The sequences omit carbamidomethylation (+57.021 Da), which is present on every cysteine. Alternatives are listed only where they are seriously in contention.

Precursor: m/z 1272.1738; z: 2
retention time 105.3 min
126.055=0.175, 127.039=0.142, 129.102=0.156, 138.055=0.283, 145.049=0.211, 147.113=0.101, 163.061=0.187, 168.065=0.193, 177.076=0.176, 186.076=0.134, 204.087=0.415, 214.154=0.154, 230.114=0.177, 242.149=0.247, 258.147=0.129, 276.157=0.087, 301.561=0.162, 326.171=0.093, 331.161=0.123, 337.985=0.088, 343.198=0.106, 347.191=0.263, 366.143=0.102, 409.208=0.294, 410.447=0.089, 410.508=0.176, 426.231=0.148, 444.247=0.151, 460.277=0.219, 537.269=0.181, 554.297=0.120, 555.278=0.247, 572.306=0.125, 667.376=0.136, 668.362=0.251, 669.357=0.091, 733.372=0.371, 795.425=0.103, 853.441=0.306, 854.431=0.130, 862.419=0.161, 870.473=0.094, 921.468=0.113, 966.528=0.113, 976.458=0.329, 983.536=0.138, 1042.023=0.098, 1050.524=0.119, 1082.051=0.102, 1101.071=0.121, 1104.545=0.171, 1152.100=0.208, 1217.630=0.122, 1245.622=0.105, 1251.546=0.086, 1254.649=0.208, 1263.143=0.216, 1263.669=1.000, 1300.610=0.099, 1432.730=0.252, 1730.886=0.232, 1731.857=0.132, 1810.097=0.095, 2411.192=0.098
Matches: {"QLTTQLQGLQTQLKNEGSDLAEK": "99%"}
Modifications: none | Mass error: +3.6 ppm | Cleavages seen: 12 of 22 | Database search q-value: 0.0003 | Precursor neutral mass: 2542.333 Da | Residues the ladder does not order: Q1-L2, L6-Q7, T11-D19
Fragment ions:
ion	m/z
y1-H2O	129.102
y1	147.113
a2	214.154
internal TQ	230.114
b2	242.149
y2-H2O	258.147
y2	276.157
b3-NH3	326.171
internal TTQ	331.161
b3	343.198
y3	347.191
b4-H2O	426.231
b4	444.247
y4	460.277
b5-H2O	554.297
b5-NH3	555.278
b5	572.306
b6-H2O	667.376
b6-NH3	668.362
b7-H2O	795.425
b8-NH3	853.441
b8	870.473
y17-NH3 2+	921.468
b9-NH3	966.528
b9	983.536
y19-NH3 2+	1042.023
y20 2+	1101.071
prec-H2O 2+	1263.143
prec-NH3 2+	1263.669
y13	1432.730
y16	1730.886

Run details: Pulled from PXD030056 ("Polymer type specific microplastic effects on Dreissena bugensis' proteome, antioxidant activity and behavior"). The sample analysed here came from Dreissena rostriformis bugensis. Sample details: material: digestive gland. Proteolysis was carried out with trypsin. The mass spectrometer was Q Exactive HF-X.